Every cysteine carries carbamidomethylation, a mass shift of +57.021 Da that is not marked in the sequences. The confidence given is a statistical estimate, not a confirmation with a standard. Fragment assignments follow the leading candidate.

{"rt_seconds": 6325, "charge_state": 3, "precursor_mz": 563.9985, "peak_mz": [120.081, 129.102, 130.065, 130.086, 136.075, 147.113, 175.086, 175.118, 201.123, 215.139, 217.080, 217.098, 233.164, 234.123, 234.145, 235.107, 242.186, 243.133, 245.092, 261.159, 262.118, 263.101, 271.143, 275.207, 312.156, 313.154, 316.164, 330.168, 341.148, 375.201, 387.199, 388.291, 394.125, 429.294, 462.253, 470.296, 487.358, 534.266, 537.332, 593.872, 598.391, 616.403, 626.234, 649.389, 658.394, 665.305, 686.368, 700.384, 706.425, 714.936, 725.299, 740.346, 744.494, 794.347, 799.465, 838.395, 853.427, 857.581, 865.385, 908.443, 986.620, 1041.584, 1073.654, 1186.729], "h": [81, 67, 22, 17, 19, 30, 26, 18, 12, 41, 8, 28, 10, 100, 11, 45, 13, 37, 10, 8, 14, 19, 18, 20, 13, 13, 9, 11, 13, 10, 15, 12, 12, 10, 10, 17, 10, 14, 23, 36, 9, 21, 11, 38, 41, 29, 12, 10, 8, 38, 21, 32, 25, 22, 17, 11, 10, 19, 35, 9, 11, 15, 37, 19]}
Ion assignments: 120.081: Imm-F; 129.102: y1-H2O; 130.086: y1-NH3; 147.113: y1; 201.123: internal LS; 215.139: internal LE-CO; 217.080: internal SE; 233.164: internal FL-CO; 234.123: a2; 242.186: internal LK; 243.133: internal LE; 245.092: b2-NH3; 261.159: internal FL; 262.118: b2; 275.207: y2; 312.156: internal ELS-H2O; 330.168: internal ELS; 375.201: b3; 388.291: y3; 429.294: y7²⁺; 470.296: internal LKEV; 487.358: y4; 537.332: y9²⁺; 593.872: y10²⁺; 598.391: y5-H2O; 616.403: y5; 649.389: y11-H2O²⁺; 658.394: y11²⁺; 706.425: y12-NH3²⁺; 714.936: y12²⁺; 744.494: y6; 857.581: y7; 986.620: y8; 1073.654: y9; 1186.729: y10
Proposed peptide: NFLELSELKEVLKK
Confidence: very strong, 99%
Alternatives: none found
Formula: C78H132N18O23
Calculated mass: 1688.9713 Da
Mass error: +1.4 ppm
Share of listed intensity explained: 62%
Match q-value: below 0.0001
From protein: V-type proton ATPase subunit a (MEDL_43983, A0A8S3TBN6)
Stretches of unproven order: N1-F2
Likely co-fragmented peptide: DNGMHAVIIYDDLSK/3 at m/z 564.27, with 234.145: y2; 462.253: y4; 626.234: b6; 725.299: b7; 740.346: y6; 853.427: y7

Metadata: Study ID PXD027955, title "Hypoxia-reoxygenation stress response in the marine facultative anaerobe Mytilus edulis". Organism(s): Mytilus edulis. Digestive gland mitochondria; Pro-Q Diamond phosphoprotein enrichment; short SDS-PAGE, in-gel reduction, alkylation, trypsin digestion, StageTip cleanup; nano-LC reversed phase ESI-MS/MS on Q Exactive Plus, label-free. The sample: material: digestive gland mitochondria; extract: phosphoprotein enrichment; treatment: hypoxia-reoxygenation (10 min anoxia, 15 min reoxygenation). The digestion used trypsin.